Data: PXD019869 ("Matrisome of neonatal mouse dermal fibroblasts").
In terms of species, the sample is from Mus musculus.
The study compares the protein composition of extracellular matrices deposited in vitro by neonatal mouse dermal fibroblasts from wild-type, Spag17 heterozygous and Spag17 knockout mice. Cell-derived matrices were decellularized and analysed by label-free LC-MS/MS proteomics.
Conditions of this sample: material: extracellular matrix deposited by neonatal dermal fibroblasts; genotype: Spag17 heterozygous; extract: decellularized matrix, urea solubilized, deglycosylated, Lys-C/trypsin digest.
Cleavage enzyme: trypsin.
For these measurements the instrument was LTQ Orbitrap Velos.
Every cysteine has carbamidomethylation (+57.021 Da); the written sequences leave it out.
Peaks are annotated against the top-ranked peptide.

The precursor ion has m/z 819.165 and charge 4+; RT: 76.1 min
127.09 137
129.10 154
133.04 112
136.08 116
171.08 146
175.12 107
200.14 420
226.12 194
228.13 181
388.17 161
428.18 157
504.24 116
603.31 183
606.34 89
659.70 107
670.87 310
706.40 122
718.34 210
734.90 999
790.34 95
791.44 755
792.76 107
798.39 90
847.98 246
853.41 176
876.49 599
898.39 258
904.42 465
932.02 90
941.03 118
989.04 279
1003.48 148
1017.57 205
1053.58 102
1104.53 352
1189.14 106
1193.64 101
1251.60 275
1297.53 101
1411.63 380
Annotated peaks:
m/z 175.12: y1+
m/z 670.87: y13++
m/z 734.90: y15++
m/z 791.44: y16++
m/z 847.98: y17++
m/z 876.49: y18++
m/z 989.04: y20++
m/z 659.70: y20+++
m/z 1017.57: y21++
m/z 792.76: y25+++
m/z 428.18: b5+
m/z 898.39: b11+
m/z 932.02: y19-NH3++
m/z 127.09: a2+
m/z 171.08: internal P(+15.99)G
m/z 226.12: internal PQ
ID: GPSGEP(+15.99)GTAGAP(+15.99)GTAGPQGLLGAP(+15.99)GILGLP(+15.99)GSRGER
Confidence: 35%
Close rivals: other, 65%
Precursor neutral mass: 3272.631 Da